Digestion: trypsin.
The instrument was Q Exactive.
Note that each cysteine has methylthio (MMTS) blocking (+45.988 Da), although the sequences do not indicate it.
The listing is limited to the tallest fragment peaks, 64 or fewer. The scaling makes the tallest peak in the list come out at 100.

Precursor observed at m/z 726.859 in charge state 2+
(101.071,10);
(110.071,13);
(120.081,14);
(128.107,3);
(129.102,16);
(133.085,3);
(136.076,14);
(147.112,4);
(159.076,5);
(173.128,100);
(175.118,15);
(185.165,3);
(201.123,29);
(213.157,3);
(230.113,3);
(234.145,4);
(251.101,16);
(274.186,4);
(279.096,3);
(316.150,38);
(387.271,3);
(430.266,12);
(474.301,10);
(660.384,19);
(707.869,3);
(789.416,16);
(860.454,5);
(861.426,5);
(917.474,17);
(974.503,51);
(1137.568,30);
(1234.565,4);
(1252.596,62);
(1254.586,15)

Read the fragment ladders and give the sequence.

Since the precursor at m/z 726.859 has charge 2+, its neutral mass is 1451.703 Da.

In the y series, reading runs from the C-terminus and begins at water plus a proton (19.018):
y1 175.118: +156.100 = R
y2 274.186: +99.068 = V
y3 387.271: +113.085 = L/I
y4 474.301: +87.030 = S
y5 660.384: +186.083 = W
y6 789.416: +129.032 = E
y7 860.454: +71.038 = A
y8 917.474: +57.020 = G
y9 974.503: +57.029 = G
y10 1137.568: +163.065 = Y
y11 1252.596: +115.028 = D
From the last y ion to the intact peptide (MH+): 200.11 = maybe L/I + S, or T + V; order not shown

Stepping through the b ions from the N-terminus, beginning from a proton (1.007):
b2 201.123: +200.116 = maybe L/I + S, or T + V; order not shown
b3 316.150: +115.027 = D

So far the sequence reads [200.116]DYGGAEWSLVR, with masses in place of the unread parts. Read L as L or I.

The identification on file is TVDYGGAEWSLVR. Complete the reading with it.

- TV: calculated 200.116, observed 200.116
Total: 1451.704 Da calculated, 1451.703 Da from the precursor.

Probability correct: 99%
Assignments: immonium Y 136.076, a2+ 173.128, y1+ 175.118, internal LV-CO 185.165, b2+ 201.123, internal LV 213.157, internal DY-CO 251.101, y2+ 274.186, internal DY 279.096, b3+ 316.150, y3+ 387.271, y4+ 474.301, y5+ 660.384, y6+ 789.416, y7+ 860.454, y8+ 917.474, y9+ 974.503, y10+ 1137.568, y11-H2O+ 1234.565, y11+ 1252.596